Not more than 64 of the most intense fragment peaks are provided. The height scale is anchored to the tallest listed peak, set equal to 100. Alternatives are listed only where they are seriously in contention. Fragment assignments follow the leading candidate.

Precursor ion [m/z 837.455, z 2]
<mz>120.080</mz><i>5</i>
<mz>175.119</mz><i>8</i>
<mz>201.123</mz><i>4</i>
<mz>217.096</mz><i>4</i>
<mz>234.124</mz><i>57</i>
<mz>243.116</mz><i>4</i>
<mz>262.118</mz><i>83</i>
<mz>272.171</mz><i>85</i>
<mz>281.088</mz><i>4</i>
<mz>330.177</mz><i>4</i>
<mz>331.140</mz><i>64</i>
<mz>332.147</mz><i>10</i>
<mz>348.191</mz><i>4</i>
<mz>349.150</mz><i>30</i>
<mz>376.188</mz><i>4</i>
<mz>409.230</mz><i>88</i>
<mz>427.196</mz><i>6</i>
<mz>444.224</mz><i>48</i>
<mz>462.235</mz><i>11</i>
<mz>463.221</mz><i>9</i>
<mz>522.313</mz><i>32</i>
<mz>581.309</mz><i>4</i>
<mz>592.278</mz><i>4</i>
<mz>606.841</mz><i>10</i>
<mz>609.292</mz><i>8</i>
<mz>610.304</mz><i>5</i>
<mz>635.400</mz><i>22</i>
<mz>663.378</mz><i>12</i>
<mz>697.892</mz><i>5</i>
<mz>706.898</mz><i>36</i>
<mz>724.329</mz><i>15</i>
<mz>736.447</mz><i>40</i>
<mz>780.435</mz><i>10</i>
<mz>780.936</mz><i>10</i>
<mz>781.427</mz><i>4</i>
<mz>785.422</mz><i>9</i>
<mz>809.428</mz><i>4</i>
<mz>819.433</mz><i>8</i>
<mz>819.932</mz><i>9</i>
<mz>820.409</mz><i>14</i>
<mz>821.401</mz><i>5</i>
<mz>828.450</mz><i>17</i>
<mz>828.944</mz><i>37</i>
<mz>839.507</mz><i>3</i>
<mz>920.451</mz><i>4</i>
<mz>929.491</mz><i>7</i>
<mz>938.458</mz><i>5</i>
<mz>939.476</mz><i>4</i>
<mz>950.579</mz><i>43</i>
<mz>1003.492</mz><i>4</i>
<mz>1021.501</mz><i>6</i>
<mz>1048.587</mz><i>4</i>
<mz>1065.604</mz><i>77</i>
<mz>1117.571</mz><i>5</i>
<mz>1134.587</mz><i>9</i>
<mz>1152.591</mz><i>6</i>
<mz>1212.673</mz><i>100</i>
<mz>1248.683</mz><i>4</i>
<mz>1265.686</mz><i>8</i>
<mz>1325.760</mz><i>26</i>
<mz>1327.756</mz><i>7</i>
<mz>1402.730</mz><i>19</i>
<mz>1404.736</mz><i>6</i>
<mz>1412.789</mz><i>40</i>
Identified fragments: 1212.67 y10 | 409.23 y3 | 272.17 y2 | 262.12 b2 | 1065.60 y9 | 331.14 b3-H2O | 234.12 a2 | 444.22 b4-H2O | 950.58 y8 | 1412.79 y12 | 736.45 y6 | 828.94 precursor-NH3^2+ | 706.90 y12^2+ | 522.31 y4 | 349.15 b3 | 1325.76 y11 | 635.40 y5 | 1402.73 b12 | 828.45 precursor-H2O^2+ | 724.33 b6 | 663.38 y11^2+ | 462.24 b4 | 780.94 y13^2+ isotope | 606.84 y10^2+ | 780.44 y13^2+ | 463.22 internal SLFD | 1134.59 b10-H2O | 1265.69 b11 | 175.12 y1 | 1021.50 b9-H2O | 1152.59 b10 | 120.08 imm(F) | 697.89 y12-H2O^2+ | 938.46 b8 | 592.28 b5-NH3 | 201.12 internal SL | 920.45 b8-H2O | 348.19 internal FSL | 1048.59 y9-NH3 | 376.19 internal LFD
Top hit: NFSLFDLTTLIHPR
P(correct): 0.99
Monoisotopic mass: 1672.8937 Da; Backbone bonds with an ion: 12 of 13; Residues whose order the peaks leave open: L7-T8

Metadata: Sample details: run type: standard. The fragments were produced by HCD. Material: synthetic peptides.